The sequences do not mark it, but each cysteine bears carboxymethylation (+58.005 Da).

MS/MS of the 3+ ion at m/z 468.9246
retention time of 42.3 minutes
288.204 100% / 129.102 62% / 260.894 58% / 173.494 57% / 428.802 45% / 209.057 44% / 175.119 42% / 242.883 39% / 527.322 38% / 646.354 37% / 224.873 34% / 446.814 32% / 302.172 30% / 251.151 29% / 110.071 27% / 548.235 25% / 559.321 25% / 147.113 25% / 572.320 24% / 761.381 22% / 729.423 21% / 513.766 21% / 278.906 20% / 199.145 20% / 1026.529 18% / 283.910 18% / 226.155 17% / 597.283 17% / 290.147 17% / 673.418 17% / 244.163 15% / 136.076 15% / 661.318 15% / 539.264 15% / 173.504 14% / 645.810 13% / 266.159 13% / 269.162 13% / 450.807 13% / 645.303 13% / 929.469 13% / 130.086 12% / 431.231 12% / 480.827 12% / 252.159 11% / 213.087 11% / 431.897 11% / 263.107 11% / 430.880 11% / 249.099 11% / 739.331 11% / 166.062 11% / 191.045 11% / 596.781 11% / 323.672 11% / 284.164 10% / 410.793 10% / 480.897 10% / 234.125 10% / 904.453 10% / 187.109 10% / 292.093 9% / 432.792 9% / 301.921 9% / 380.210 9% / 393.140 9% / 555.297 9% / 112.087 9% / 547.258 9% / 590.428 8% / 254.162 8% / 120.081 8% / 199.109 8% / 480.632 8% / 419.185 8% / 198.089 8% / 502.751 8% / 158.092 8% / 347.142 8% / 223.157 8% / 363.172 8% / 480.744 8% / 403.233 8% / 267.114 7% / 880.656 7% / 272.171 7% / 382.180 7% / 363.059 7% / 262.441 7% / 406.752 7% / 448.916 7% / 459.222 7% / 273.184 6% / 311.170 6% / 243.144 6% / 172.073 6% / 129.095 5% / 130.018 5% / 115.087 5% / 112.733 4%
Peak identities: 175.119 is y1, 288.204 is y2, 403.233 is y3, 559.321 is y5, 646.354 is y6, 761.381 is y7, 929.469 is y9, 1026.529 is y10, 513.766 is y10 2+, 431.231 is y12 3+, 251.151 is b2, 380.210 is b7 2+, 158.092 is y1-NH3, 223.157 is a2, 110.071 is immonium H, 112.087 is immonium R-NH3
Potential peptides:
1. LHKPPADSGVDLR: near certain, 99%
Elemental formula: C61H101N19O19; Theoretical neutral mass: 1403.7521 Da; Matched intensity: 24%; Cleavages seen: 10 of 12; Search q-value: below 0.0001; Source protein: Monocarboxylate transporter 4 (SLC16A3, O15427); Organism: Homo sapiens; Precursor neutral mass: 1403.752 Da; Order not shown by the fragments: P5-A6, G9-V10

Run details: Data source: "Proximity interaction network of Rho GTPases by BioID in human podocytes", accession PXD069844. Organism(s): Homo sapiens. Proteins were subjected to digestion with trypsin. Instrument: Orbitrap Fusion.